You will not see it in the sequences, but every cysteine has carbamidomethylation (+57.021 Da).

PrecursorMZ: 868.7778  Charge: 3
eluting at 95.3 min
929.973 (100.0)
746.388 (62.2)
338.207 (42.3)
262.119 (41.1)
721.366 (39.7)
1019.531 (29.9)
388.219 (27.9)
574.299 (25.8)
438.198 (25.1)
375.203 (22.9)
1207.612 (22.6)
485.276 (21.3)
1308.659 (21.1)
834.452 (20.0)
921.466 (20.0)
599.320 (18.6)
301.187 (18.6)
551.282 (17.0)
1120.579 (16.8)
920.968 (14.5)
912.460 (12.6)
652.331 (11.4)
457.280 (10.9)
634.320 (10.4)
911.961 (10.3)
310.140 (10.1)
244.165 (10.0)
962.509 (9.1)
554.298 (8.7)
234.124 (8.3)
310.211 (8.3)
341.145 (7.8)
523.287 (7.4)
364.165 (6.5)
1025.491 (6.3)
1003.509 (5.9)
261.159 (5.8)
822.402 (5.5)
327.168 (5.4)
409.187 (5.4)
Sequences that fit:
1) (pyro)-QLLFNFPPDQLTSTGQLFWSGPK (confidence 99%)
Backbone bonds with an ion: 15 of 22; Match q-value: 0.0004; From protein: E1 ubiquitin-activating enzyme (PSYICH_LOCUS677, A0A9P0CED6); Species: Psylliodes chrysocephalus; Stretches of unproven order: Q1-L3, P7-L11, P22-K23
Marked peaks:
int. FN-CO: 234.124
y2: 244.165
int. LF: 261.159
int. FN: 262.119
y3: 301.187
int. PPD: 310.140
a3: 310.211
b3: 338.207
int. PDQ: 341.145
int. LFN: 375.203
y4: 388.219
int. FNF: 409.187
int. PPDQ: 438.198
a4: 457.280
b4: 485.276
int. PPDQL: 551.282
y5: 574.299
b5: 599.320
int. PPDQLT: 652.331
y6: 721.366
b6: 746.388
y7: 834.452
y17-H2O 2+: 920.968
y17-NH3 2+: 921.466
y17 2+: 929.973
y8: 962.509
y18 2+: 1003.509
y9: 1019.531
y10: 1120.579
y11: 1207.612
y12: 1308.659

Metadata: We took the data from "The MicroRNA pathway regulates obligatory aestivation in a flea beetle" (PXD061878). Sample organism: Psylliodes chrysocephalus. Sample conditions: material: whole body, adult females (pool of 4). Proteolysis: trypsin. How were the spectra acquired? On Q Exactive, using HCD.